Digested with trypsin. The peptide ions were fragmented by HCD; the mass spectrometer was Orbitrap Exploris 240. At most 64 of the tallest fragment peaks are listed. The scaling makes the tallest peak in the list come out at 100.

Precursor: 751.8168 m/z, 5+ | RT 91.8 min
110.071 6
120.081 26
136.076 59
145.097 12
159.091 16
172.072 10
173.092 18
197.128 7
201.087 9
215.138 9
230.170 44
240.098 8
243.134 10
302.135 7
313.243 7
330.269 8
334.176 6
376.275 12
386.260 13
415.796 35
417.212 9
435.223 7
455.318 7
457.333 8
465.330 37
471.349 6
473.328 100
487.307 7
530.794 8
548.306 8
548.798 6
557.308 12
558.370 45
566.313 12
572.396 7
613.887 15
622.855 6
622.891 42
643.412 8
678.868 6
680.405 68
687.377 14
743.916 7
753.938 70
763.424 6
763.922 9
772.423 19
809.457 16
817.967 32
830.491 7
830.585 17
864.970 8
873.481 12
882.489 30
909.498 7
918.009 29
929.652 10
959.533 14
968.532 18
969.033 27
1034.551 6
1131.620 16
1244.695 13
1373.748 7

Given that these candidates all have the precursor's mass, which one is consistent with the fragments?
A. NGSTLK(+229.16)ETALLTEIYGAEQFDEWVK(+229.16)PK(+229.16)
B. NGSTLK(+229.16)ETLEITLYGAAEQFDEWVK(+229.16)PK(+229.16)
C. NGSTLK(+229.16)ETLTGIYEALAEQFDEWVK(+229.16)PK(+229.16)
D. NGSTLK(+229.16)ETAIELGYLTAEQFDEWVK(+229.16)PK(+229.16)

Candidate D.

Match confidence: 99%
Identified fragments: y1 376.275 | y2 473.328 | y3 830.585 | y3++ 415.796 | y4 929.652 | y4++ 465.330 | y5++ 558.370 | y6++ 622.891 | y7++ 680.405 | y8++ 753.938 | y9++ 817.967 | y10++ 882.489 | y11++ 918.009 | y12++ 968.532 | b2 172.072 | b6 830.491 | b7 959.533 | b8++ 530.794 | b9 1131.620 | b9++ 566.313 | b10 1244.695 | b10++ 622.855 | b11 1373.748 | b11++ 687.377 | b12++ 743.916 | b13++ 772.423 | y2-H2O 455.318 | y6-H2O++ 613.887 | y9-NH3++ 809.457 | y10-H2O++ 873.481 | y11-NH3++ 909.498 | b9-H2O++ 557.308 | b11-NH3++ 678.868 | b13-H2O++ 763.424 | b13-NH3++ 763.922 | int(TA-CO) 145.097 | int(TA) 173.092 | int(TL-H2O) 197.128 | int(AE) 201.087 | int(TL) 215.138 | int(IE) 243.134 | int(ETA) 302.135 | int(LGY) 334.176 | int(GYLT) 435.223 | int(VK(+229.16)) 457.333 | int(LK(+229.16)) 471.349 | int(K(+229.16)E) 487.307 | int(TLK(+229.16)) 572.396 | int(WVK(+229.16)) 643.412 | imm F 120.081 | imm Y 136.076 | imm W 159.091 | intact tag 230.170 | y12++ 13C 969.033